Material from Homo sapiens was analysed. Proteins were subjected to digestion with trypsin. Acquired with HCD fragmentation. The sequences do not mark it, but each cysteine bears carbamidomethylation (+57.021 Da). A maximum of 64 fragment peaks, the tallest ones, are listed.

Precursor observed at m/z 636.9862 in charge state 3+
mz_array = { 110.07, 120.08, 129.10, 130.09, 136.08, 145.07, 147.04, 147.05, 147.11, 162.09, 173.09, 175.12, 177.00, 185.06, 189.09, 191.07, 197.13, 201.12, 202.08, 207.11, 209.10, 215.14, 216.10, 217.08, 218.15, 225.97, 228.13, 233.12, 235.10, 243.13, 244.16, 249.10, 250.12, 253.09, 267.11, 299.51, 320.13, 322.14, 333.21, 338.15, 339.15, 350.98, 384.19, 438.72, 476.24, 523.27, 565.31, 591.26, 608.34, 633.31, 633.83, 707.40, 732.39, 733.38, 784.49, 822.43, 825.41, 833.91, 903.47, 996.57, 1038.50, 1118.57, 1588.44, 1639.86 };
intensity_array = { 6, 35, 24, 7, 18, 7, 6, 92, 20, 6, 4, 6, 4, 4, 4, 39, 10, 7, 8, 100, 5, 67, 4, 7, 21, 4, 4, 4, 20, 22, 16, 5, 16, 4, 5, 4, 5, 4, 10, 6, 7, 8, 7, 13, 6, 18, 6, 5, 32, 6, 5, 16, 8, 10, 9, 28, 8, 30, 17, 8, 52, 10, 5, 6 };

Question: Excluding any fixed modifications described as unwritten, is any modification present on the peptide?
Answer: Negative.

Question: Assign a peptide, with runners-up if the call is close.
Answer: LENSSLFSQALKDEEAK
Estimated probability: 0.99

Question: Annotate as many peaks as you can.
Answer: F immonium = 120.08; y1-H2O = 129.10; y1-NH3 = 130.09; y1 = 147.11; y2-NH3 = 201.12; a2 = 215.14; y2 = 218.15; b2 = 243.13; y4 = 476.24; y5 = 591.26; y11^2+ = 633.31; y13^2+ = 733.38; y15-NH3^2+ = 825.41; y15^2+ = 833.91; y8 = 903.47; y10 = 1118.57

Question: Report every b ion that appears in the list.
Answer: b2.

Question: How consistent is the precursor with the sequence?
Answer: From the calculated m/z, 636.9898, an error of -5.7 ppm follows.

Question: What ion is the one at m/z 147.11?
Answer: The ion y1 accounts for m/z 147.11: the last residue (K), charge 1+.